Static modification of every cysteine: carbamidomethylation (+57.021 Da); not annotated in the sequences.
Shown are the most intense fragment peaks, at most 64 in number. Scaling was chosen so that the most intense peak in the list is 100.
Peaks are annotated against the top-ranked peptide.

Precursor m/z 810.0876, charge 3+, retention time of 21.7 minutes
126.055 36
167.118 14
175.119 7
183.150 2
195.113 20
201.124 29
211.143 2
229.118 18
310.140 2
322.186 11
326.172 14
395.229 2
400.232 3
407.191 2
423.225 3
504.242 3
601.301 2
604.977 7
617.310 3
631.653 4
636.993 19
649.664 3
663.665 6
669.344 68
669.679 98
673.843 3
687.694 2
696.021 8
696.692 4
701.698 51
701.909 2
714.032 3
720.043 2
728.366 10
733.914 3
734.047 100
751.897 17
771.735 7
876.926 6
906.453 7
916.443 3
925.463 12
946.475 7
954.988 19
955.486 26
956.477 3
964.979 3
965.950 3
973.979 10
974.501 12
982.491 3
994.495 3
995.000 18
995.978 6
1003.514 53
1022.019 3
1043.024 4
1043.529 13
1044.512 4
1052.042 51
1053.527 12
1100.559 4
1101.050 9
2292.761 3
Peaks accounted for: 175.119 [y1] | 201.124 [a2] | 229.118 [b2] | 310.140 [internal PPD] | 322.186 [y5(2+)] | 326.172 [b3] | 395.229 [a4] | 400.232 [y3] | 407.191 [internal PPPD] | 423.225 [b4] | 504.242 [internal PPPPD] | 601.301 [internal PPPPPD] | 673.843 [y12(2+)] | 701.698 [y19(3+)] | 734.047 [y20(3+)] | 751.897 [y13(2+)] | 946.475 [y17-17(2+)] | 954.988 [y17(2+)] | 955.486 [y17(2+) M+1] | 995.000 [y18-17(2+)] | 1003.514 [y18(2+)] | 1043.529 [y19-17(2+)] | 1052.042 [y19(2+)] | 1100.559 [y20(2+)]
Best hit: DLPPPPPPDRPYSVGAESRPQR, 90%
Modifications: none | Monoisotopic mass: 2427.2295 Da | Mass error: +4.7 ppm | From protein: E3 ubiquitin-protein ligase CBL (CBL, P22681) | Location: 541-562 | Protein's organism: Homo sapiens | Measured neutral mass: 2427.241 Da | Stretches of unproven order: D1-L2, P6-D9, P11-E17, S18-R19, P20-Q21

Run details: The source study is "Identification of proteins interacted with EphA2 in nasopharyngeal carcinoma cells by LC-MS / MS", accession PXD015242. The biological source of the sample is Homo sapiens. NP-40 lysates of 5-8F cells; anti-EphA2 co-immunoprecipitation with Protein G-Sepharose; SDS-PAGE with Coomassie staining; gel bands excised and in-gel trypsin digested; nanoLC-MS/MS on Q Exactive; Mascot search against Swiss-Prot human. Conditions of this sample: strain: 5-8F nasopharyngeal carcinoma cell line; material: cell lysate; health: nasopharyngeal carcinoma; extract: anti-EphA2 co-immunoprecipitate, SDS-PAGE in-gel tryptic digest. The digestion used trypsin. Measured on Q Exactive (HCD).